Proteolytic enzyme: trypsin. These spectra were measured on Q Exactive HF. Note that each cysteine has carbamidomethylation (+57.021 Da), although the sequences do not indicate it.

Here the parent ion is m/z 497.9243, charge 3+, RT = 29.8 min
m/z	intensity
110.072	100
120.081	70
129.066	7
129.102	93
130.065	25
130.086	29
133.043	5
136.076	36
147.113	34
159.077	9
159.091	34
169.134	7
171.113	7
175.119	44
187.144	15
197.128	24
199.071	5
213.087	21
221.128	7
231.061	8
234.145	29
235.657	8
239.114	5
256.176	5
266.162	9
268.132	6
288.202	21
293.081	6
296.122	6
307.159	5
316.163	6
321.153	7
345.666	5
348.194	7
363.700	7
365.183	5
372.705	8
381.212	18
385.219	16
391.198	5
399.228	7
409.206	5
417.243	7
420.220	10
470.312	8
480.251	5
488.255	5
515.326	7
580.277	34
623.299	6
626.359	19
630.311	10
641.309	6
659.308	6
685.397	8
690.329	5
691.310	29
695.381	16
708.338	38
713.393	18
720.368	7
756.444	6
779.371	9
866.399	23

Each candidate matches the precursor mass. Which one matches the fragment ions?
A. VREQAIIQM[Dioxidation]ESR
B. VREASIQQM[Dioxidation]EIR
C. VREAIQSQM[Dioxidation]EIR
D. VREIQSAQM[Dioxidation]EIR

D
Matches among the b and y ions: 4 for A, 7 for B, 7 for C and 11 for D.

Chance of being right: 0.90
Labelled peaks: 175.119 -> y1, 288.202 -> y2, 417.243 -> y3, 580.277 -> y4, 708.338 -> y5, 779.371 -> y6, 866.399 -> y7, 256.176 -> b2, 385.219 -> b3, 626.359 -> b5, 713.393 -> b6, 399.228 -> y3-H2O, 690.329 -> y5-H2O, 691.310 -> y5-NH3, 345.666 -> y5-H2O(2+), 120.081 -> b2-NH3(2+), 695.381 -> b6-H2O, 348.194 -> b6-H2O(2+), 685.397 -> a6